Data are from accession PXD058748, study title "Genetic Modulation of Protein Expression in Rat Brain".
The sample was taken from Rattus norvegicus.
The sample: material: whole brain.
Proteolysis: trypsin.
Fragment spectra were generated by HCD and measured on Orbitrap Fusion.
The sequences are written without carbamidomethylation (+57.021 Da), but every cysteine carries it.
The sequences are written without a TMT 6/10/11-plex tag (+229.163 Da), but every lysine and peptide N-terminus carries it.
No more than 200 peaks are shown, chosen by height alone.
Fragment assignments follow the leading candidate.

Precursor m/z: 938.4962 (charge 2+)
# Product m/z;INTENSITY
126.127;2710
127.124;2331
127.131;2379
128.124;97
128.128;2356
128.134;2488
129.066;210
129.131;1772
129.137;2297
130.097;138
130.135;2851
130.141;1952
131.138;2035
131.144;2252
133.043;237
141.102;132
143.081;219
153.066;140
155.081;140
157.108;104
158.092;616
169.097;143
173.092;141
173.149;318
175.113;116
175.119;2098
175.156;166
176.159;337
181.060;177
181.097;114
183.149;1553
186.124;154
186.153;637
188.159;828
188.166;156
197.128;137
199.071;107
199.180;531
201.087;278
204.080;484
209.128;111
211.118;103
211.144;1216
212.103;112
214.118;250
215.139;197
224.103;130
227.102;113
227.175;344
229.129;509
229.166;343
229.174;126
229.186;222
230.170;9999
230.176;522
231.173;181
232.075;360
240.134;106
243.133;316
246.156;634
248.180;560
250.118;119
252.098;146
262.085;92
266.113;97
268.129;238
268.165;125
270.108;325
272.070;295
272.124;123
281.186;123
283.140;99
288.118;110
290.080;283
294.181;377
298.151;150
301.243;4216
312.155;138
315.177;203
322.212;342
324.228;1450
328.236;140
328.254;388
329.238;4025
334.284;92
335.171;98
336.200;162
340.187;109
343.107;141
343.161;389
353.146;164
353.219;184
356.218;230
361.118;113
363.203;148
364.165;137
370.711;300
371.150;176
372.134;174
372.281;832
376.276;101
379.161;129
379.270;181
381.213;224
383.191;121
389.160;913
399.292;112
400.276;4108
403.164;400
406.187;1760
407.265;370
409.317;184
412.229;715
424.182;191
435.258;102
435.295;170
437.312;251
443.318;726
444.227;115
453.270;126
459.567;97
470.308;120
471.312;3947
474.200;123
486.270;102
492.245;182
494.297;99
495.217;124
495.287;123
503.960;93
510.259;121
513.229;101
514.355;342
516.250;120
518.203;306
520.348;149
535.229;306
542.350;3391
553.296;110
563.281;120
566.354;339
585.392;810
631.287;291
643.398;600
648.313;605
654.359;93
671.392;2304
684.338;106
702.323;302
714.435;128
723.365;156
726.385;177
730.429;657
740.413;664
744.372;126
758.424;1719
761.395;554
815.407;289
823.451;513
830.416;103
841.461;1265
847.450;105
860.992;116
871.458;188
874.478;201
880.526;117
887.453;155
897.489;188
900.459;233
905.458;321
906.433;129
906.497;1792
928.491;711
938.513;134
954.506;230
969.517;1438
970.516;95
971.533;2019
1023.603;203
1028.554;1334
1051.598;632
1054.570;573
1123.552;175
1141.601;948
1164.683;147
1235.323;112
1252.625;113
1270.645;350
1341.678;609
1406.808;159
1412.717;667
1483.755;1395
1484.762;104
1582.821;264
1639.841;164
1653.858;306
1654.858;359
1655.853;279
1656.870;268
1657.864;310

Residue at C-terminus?
Arginine (R)

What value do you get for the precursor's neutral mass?
Mass (neutral) 1874.978 Da, computed as (m/z − 1.00728) × 2.

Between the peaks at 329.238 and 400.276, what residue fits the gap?
The two peaks differ by 71.038; this matches alanine (A), residue mass 71.037.

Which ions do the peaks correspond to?
reporter ion: 126.127
reporter ion: 127.124
reporter ion: 127.131
reporter ion: 128.124
reporter ion: 128.128
reporter ion: 128.134
reporter ion: 129.131
reporter ion: 129.137
reporter ion: 130.135
reporter ion: 130.141
reporter ion: 131.138
reporter ion: 131.144
immonium C(cam): 133.043
int. AA: 143.081
y1-H2O: 157.108
y1-NH3: 158.092
int. AE-CO: 173.092
y1: 175.119
int. PL-CO: 183.149
int. LL-CO: 199.180
int. AE: 201.087
int. CA-CO: 204.080
int. PL: 211.144
int. AAA: 214.118
int. LE-CO: 215.139
int. LL: 227.175
y2-NH3: 229.129
tag ion: 230.170
tag ion iso1: 231.173
int. CA: 232.075
int. LE: 243.133
y2: 246.156
int. EC-CO: 262.085
int. AES-H2O: 270.108
int. EC-H2O: 272.070
int. AAE: 272.124
int. AES: 288.118
int. EC: 290.080
a1: 301.243
int. PLL: 324.228
b1: 329.238
int. ECA-H2O: 343.107
int. AAAE: 343.161
int. LLE: 356.218
int. ECA: 361.118
a2: 372.281
y3-NH3: 389.160
b2: 400.276
int. LEC: 403.164
y3: 406.187
int. PLLL: 437.312
a3: 443.318
b3: 471.312
int. LECA: 474.200
y8^2+: 486.270
a4: 514.355
int. LLEC: 516.250
y4-NH3: 518.203
y4: 535.229
b4: 542.350
int. PLLLE: 566.354
y5-NH3: 631.287
a5: 643.398
y5: 648.313
b5: 671.392
int. PLLLEC: 726.385
a6: 730.429
b6-H2O: 740.413
y6-NH3: 744.372
b6: 758.424
y6: 761.395
b7-CH4SO: 841.461
y7: 874.478
b7-H2O: 887.453
b7: 905.458
precursor-CH4SO^2+: 906.497
b8-CH4SO: 938.513
y8-NH3: 954.506
y8: 971.533
b9-CH4SO: 1051.598
y9-CH4SO: 1054.570
y10-CH4SO: 1141.601
b10-CH4SO: 1164.683
y11-CH4SO: 1270.645
y12-CH4SO: 1341.678
b12-CH4SO: 1406.808
y13-CH4SO: 1412.717
y14-CH4SO: 1483.755
y14-CH4SO iso1: 1484.762

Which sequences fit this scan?
VAAAESM(ox)PLLLECAR - 0.99